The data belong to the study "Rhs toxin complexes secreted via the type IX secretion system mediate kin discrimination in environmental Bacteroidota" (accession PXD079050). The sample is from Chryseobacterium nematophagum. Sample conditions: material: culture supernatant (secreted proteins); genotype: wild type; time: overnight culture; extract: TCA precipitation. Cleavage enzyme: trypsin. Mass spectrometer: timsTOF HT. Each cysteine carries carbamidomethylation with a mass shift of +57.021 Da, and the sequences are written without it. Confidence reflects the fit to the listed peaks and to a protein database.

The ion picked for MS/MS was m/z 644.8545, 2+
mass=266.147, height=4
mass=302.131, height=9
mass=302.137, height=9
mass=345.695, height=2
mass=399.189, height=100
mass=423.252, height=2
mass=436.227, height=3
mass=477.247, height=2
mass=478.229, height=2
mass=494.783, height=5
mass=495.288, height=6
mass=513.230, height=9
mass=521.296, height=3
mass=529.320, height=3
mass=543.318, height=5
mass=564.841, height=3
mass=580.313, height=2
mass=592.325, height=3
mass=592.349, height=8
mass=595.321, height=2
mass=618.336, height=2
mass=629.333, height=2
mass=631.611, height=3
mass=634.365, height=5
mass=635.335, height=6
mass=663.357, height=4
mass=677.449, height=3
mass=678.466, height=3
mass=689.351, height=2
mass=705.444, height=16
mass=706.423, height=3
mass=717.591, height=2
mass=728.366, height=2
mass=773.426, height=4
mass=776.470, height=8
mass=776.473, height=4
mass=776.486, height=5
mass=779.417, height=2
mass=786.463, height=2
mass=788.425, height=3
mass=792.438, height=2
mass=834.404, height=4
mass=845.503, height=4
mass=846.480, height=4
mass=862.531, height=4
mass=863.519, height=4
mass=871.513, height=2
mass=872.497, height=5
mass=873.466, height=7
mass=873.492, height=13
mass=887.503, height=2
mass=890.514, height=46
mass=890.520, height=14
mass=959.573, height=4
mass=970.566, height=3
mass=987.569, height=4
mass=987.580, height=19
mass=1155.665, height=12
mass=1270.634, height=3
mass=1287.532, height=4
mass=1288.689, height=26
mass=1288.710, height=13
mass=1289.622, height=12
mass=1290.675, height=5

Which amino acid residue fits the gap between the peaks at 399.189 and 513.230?
Peak-to-peak difference 114.041; matches asparagine (N), residue mass 114.043.

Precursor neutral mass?
The expression (m/z − 1.00728) × 2 evaluates to 1287.694 Da.

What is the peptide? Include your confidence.
  VKVQHIANPPAD - 99%

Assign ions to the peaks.
  399.19 y4
  705.44 b6
  890.52 b8
  873.49 b8-NH3
  1155.67 b11
  513.23 y5
  302.14 y3
  592.35 b5
  872.50 b8-H2O
  959.57 a9
  776.47 b7
  834.40 y8
  862.53 a8
  987.57 b9
  677.45 a6
  436.23 int HIAN
  970.57 b9-NH3
  595.32 y11++

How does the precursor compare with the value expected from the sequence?
From the calculated m/z, 644.8540, an error of +0.7 ppm follows.

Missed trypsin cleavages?
1 altogether: after K2.

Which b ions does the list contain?
b5, b6, b7, b8, b9 and b11.

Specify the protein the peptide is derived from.
DUF4377 domain-containing protein (D1631_09480, A0A3M7TF52), residues 92 to 103; the same sequence is also encoded elsewhere (other genes: 1).